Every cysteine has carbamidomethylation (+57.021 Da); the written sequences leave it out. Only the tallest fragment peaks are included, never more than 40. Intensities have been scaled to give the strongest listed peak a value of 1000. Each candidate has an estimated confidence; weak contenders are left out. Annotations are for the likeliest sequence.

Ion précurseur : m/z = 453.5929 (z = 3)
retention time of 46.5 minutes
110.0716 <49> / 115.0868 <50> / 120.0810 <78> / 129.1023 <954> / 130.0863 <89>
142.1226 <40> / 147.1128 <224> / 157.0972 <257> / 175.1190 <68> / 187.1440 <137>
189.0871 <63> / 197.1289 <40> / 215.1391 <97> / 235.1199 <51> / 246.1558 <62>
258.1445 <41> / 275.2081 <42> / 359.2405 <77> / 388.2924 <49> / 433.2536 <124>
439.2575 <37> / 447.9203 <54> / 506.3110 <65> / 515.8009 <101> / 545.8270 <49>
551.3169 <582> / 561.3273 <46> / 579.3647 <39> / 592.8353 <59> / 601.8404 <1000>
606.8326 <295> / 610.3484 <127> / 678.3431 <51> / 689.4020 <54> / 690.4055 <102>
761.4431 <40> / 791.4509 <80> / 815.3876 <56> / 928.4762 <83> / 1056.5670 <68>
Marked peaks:
147.11 → y1 +K
275.21 → y2 +K
388.29 → y3 +L
515.80 → y8²⁺
551.32 → y9²⁺ +A
601.84 → y10²⁺ +T
157.10 → b1 +[+43.0058]-L
258.14 → b2 +T
606.83 → b10²⁺
130.09 → y1-NH3
592.84 → y10-H2O²⁺
129.10 → a1
447.92 → parent-NH3³⁺
Call: [+43.0058]-LTAERVEELKK
Match confidence: almost certain
Next best: none close
Modifications: carbamylation on the N-terminus
Precursor error: +0.3 ppm
Matched intensity: 67%
Cleavages seen: 6 of 10
Protein: Bromodomain-containing protein 8 (BRD8, Q9H0E9)
Residues: 100-110
Protein's organism: Homo sapiens
Observed mass: 1357.757 Da
Order not shown by the fragments: E4-E8

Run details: The sample material stems from Homo sapiens. Experimental condition: strain: U2OS; treatment: untreated; time: 0 h; extract: His10-SUMO-2 conjugate purification (denaturing). Enzyme used for proteolysis: trypsin. The fragments were produced by HCD.